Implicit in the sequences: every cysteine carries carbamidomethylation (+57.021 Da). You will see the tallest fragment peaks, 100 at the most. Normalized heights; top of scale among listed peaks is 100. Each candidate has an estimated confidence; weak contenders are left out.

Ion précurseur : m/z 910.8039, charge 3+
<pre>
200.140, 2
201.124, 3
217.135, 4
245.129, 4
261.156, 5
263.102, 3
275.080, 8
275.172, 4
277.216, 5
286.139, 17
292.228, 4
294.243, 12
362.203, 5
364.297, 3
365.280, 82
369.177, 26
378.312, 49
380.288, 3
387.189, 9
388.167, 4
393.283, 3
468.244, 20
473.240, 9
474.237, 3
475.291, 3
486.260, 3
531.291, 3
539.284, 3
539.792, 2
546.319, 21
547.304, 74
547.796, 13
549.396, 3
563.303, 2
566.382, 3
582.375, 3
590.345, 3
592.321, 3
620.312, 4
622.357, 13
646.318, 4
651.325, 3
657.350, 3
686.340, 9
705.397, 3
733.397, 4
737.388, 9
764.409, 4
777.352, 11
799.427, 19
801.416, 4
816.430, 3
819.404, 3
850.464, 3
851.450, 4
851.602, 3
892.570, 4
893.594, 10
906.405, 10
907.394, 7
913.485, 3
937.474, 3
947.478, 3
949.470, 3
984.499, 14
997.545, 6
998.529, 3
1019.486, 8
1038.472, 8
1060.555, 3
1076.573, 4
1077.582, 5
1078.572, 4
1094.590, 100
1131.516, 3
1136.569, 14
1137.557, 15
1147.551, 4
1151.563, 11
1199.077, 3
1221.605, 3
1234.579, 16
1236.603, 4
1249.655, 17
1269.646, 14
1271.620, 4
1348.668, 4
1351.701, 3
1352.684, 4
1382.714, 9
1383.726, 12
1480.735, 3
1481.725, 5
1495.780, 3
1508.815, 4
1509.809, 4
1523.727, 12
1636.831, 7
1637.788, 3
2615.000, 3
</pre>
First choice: [Carbamyl]-EITVSNIHQAICNIPFLDFLTNK, high, 99%
Precursor mass error: +1.9 ppm | Intensity explained: 35%
Peak annotations:
m/z 261.156: y2
m/z 362.203: y3
m/z 475.291: y4
m/z 622.357: y5
m/z 737.388: y6
m/z 850.464: y7
m/z 997.545: y8
m/z 1094.590: y9
m/z 547.796: y9++
m/z 1481.725: y12
m/z 286.139: b2
m/z 387.189: b3
m/z 486.260: b4
m/z 937.474: b8
m/z 1136.569: b10
m/z 1249.655: b11
m/z 1523.727: b13
m/z 1636.831: b14
m/z 1076.573: y9-H2O
m/z 1077.582: y9-NH3
m/z 539.284: y9-NH3++
m/z 369.177: b3-H2O
m/z 468.244: b4-H2O
m/z 388.167: int. ICN
m/z 473.240: int. PFLD
m/z 620.312: int. PFLDF
m/z 733.397: int. PFLDFL

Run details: The biological material was derived from Homo sapiens. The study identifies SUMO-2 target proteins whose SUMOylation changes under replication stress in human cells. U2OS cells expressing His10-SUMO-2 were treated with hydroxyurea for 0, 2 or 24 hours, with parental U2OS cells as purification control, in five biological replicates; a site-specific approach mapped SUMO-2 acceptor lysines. Sample details: strain: U2OS; treatment: hydroxyurea; time: 2 h; extract: His10-SUMO-2 conjugate purification (denaturing). Protein cleavage by trypsin. Fragmentation was carried out by HCD.